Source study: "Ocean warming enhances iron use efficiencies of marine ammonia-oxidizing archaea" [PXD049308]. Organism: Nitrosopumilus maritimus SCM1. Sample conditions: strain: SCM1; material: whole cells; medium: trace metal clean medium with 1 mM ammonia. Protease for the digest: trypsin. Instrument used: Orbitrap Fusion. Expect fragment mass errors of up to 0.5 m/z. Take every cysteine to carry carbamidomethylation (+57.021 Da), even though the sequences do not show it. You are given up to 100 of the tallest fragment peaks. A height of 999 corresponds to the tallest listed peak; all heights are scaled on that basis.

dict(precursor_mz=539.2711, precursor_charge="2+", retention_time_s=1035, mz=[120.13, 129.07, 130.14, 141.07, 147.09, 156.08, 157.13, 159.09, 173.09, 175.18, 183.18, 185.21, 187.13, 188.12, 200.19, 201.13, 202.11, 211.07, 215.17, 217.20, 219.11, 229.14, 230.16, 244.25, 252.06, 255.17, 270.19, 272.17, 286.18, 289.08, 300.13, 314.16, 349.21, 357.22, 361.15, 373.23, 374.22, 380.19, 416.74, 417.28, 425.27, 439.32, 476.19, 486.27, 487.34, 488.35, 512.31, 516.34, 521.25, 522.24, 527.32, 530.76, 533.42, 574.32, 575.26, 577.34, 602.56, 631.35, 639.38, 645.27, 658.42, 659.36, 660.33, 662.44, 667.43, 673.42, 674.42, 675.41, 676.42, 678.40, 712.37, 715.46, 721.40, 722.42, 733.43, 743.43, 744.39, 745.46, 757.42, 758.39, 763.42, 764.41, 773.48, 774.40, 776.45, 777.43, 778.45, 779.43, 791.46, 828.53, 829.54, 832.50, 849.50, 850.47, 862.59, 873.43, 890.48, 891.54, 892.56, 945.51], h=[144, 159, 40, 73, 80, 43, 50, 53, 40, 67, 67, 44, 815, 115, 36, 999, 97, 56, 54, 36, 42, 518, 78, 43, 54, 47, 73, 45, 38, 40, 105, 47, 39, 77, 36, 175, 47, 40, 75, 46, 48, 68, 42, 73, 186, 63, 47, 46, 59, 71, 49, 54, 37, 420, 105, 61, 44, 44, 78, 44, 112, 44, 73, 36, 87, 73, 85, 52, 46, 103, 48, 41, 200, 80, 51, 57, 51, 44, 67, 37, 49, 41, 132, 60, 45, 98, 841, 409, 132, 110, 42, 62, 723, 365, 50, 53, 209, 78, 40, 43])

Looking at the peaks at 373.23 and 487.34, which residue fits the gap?
For a gap of 114.11, the match is asparagine (N), with residue mass 114.04.

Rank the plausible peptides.
DLAGFSNPTR - near certain

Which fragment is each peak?
120.13 [Imm-F], 157.13 [y1-H2O], 175.18 [y1], 201.13 [a2], 211.07 [b2-H2O], 229.14 [b2], 272.17 [a3], 300.13 [b3], 357.22 [b4], 373.23 [y3], 374.22 [y3 isotope], 486.27 [b5-H2O], 487.34 [y4], 488.35 [y4 isotope], 574.32 [y5], 575.26 [y5 isotope], 721.40 [y6], 722.42 [y6 isotope], 778.45 [y7], 779.43 [y7 isotope], 849.50 [y8], 850.47 [y8 isotope], 945.51 [y9-NH3]

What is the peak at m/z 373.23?
The m/z 373.23 peak is y3, meaning the last 3 residues (PTR), charge 1+.

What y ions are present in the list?
y1, y3, y4, y5, y6, y7 and y8.

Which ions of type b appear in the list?
b2, b3 and b4.

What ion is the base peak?
The signal at m/z 201.13 corresponds to a2, namely the first 2 residues (DL), charge 1+, minus CO.